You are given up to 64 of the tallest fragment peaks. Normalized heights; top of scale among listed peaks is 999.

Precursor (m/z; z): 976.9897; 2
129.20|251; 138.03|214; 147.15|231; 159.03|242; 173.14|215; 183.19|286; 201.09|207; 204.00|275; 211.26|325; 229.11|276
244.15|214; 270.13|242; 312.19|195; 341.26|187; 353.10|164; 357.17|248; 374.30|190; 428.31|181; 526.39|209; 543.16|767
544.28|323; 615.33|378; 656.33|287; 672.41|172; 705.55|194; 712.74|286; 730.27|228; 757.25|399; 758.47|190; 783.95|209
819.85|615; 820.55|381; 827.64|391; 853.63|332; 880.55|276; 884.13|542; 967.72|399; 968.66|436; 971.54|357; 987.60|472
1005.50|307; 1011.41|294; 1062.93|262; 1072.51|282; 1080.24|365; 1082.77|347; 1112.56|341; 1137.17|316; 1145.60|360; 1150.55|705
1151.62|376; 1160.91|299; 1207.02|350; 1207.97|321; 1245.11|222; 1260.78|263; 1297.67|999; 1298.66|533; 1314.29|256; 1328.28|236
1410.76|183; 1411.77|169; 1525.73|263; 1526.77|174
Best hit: ADIQDIFYQEDQIRAK (confidence 0.99)
Modified residues: none
Calculated monoisotopic mass: 1951.9640 Da
Error: +0.5 ppm
Cleavages seen: 11 of 15
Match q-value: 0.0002
Protein match: Small ribosomal subunit protein mS23 (Mrps23, Q8VE22)
Protein's organism: Mus musculus
Peak annotations: 147.15 (y1), 374.30 (y3), 615.33 (y5), 730.27 (y6), 987.60 (y8), 1150.55 (y9), 1297.67 (y10), 1410.76 (y11), 1525.73 (y12), 827.64 (y13++), 884.13 (y14++), 428.31 (b4), 543.16 (b5), 656.33 (b6), 201.09 (y2-NH3), 357.17 (y3-NH3), 159.03 (a2), 967.72 (p-H2O++), 544.28 (b5 isotope), 1151.62 (y9 isotope), 1298.66 (y10 isotope), 1411.77 (y11 isotope), 1526.77 (y12 isotope)

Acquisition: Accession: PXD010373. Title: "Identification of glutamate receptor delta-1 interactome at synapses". The sample comes from Mus musculus. The sample: strain: Swiss; material: brain synaptic membrane fraction; time: postnatal day 15; extract: immunoprecipitation, on-bead tryptic digest. The peptides come from proteins digested with trypsin. How were the spectra acquired? On Orbitrap Fusion Lumos, using HCD. Low-resolution MS/MS; allow 0.5 m/z on fragment masses.